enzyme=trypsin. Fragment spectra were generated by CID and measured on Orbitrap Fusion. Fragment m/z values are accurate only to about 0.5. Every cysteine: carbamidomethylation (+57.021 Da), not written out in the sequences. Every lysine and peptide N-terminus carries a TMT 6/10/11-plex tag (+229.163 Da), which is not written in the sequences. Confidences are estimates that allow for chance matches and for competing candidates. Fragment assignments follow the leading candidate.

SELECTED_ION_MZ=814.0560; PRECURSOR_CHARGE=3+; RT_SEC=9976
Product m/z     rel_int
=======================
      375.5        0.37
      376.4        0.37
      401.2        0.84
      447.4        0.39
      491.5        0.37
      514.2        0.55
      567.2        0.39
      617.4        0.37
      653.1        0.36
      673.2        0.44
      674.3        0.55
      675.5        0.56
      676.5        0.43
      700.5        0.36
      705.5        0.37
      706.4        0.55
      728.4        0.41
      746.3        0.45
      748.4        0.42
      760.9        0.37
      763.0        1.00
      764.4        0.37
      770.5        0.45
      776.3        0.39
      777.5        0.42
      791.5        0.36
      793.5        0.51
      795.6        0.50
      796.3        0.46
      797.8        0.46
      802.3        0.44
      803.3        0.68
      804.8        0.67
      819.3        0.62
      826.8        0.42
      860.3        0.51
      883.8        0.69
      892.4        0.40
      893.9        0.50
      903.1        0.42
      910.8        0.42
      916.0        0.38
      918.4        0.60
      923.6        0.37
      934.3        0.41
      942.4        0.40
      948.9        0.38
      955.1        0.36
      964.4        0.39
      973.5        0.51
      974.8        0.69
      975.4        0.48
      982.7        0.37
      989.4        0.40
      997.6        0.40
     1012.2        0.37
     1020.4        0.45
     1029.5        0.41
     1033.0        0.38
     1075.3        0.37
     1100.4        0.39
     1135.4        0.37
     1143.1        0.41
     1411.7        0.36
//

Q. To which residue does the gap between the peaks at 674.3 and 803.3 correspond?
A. Gap of 129.0 observed, consistent with residue mass 129.0 for glutamate (E).

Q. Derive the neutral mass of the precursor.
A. Result 2439.146 Da; calc: (m/z − 1.00728) × 3.

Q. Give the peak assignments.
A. 401.2 y(3) +PER, 514.2 y(4) +L, 674.3 y(5) +C, 803.3 y(6) +E, 1029.5 y(8) +LL, 860.3 b(5), 973.5 b(6) +L, 706.4 b(9)++ +CYD, 763.0 b(10)++ +L, 819.3 b(11)++ +L, 883.8 b(12)++ +E, 964.4 b(13)++ +C, 1020.4 b(14)++ +L

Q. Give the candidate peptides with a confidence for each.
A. NDQLCLCYDLLECLPER (confidence 99%)

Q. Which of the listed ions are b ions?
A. b5, b6, b9, b10, b11, b12, b13 and b14.

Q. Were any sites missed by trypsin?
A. No missed sites.